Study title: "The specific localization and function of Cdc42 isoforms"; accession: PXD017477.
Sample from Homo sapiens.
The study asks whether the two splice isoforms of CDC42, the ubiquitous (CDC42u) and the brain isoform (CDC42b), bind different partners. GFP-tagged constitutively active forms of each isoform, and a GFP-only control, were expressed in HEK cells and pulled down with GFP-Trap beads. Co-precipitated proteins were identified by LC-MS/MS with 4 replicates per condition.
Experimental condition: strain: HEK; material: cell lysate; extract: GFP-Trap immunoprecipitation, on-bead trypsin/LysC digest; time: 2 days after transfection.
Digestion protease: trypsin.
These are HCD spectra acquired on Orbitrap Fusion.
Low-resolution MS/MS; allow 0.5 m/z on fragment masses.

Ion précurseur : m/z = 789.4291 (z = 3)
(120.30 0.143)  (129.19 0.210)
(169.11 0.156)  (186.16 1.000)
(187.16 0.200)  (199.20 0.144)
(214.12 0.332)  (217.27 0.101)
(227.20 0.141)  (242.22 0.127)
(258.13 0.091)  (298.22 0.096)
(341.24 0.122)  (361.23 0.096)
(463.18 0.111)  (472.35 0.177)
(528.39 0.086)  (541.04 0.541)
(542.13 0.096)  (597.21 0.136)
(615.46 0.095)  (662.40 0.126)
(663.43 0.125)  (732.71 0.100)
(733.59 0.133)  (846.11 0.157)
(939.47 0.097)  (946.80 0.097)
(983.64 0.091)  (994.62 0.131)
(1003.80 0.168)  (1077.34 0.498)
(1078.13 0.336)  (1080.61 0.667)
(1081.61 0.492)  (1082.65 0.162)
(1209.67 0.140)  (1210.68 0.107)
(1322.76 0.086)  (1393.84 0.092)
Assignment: NVFDEAILAALEPPETQPKRK
Estimated confidence: 99%
PTMs: none; Formula: C106H172N28O33; Calculated monoisotopic mass: 2365.2642 Da; Share of listed intensity explained: 63%; Bonds covered: 9 of 20; From protein: Isoform 1 of Cell division control protein 42 homolog (CDC42, P60953-1); Precursor neutral mass: 2365.265 Da; Stretches of unproven order: N1-V2, D4-A6, I7-A9, P14-Q17, P18-K21
Ions assigned:
(120.30 0.143)(F immonium)  (129.19 0.210)(y1-H2O)
(169.11 0.156)(?)  (186.16 1.000)(a2)
(187.16 0.200)(?)  (199.20 0.144)(?)
(214.12 0.332)(b2)  (217.27 0.101)(?)
(227.20 0.141)(?)  (242.22 0.127)(?)
(258.13 0.091)(?)  (298.22 0.096)(?)
(341.24 0.122)(?)  (361.23 0.096)(b3)
(463.18 0.111)(?)  (472.35 0.177)(?)
(528.39 0.086)(y4)  (541.04 0.541)(y9++)
(542.13 0.096)(?)  (597.21 0.136)(?)
(615.46 0.095)(?)  (662.40 0.126)(?)
(663.43 0.125)(?)  (732.71 0.100)(?)
(733.59 0.133)(?)  (846.11 0.157)(y15++)
(939.47 0.097)(?)  (946.80 0.097)(?)
(983.64 0.091)(y8)  (994.62 0.131)(y18-H2O++)
(1003.80 0.168)(y18++)  (1077.34 0.498)(y19++)
(1078.13 0.336)(?)  (1080.61 0.667)(y9)
(1081.61 0.492)(y9 isotope)  (1082.65 0.162)(?)
(1209.67 0.140)(y10)  (1210.68 0.107)(y10 isotope)
(1322.76 0.086)(y11)  (1393.84 0.092)(y12)